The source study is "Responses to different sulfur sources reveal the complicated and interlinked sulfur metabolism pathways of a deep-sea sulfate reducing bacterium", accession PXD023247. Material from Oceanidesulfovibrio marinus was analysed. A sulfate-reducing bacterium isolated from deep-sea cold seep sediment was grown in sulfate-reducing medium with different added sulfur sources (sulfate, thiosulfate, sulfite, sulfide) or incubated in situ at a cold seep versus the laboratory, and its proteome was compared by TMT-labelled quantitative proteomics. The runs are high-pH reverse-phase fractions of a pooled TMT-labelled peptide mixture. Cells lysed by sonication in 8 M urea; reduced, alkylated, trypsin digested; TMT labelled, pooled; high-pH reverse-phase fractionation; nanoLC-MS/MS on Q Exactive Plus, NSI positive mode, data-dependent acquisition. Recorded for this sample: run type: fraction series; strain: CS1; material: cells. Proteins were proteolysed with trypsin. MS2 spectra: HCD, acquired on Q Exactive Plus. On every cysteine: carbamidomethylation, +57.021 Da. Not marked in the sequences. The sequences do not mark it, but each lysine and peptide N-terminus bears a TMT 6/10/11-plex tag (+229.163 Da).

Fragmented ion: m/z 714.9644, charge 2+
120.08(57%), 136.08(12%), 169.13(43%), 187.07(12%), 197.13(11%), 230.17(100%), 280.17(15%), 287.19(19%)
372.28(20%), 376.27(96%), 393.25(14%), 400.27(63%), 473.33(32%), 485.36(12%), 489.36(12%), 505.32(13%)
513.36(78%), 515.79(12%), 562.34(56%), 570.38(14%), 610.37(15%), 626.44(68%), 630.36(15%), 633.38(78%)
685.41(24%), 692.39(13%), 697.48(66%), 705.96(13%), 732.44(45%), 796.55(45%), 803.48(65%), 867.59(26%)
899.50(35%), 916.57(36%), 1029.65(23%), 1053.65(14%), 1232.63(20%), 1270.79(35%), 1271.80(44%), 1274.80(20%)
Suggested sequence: GLLLAVAGEK, probability 99%
Elemental formula: C60[13C]8H119N13[15N]2O17; Explained intensity: 68%; Backbone bonds with an ion: 9 of 9; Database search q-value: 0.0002; Precursor neutral mass: 1427.914 Da
Assignments:
* 376.27 = y1
* 505.32 = y2
* 562.34 = y3
* 633.38 = y4
* 732.44 = y5
* 803.48 = y6
* 916.57 = y7
* 1029.65 = y8
* 287.19 = b1
* 400.27 = b2
* 513.36 = b3
* 626.44 = b4
* 697.48 = b5
* 796.55 = b6
* 867.59 = b7
* 1053.65 = b9
* 372.28 = a2
* 485.36 = a3
* 705.96 = precursor-H2O++
* 187.07 = int(GE)
* 230.17 = intact tag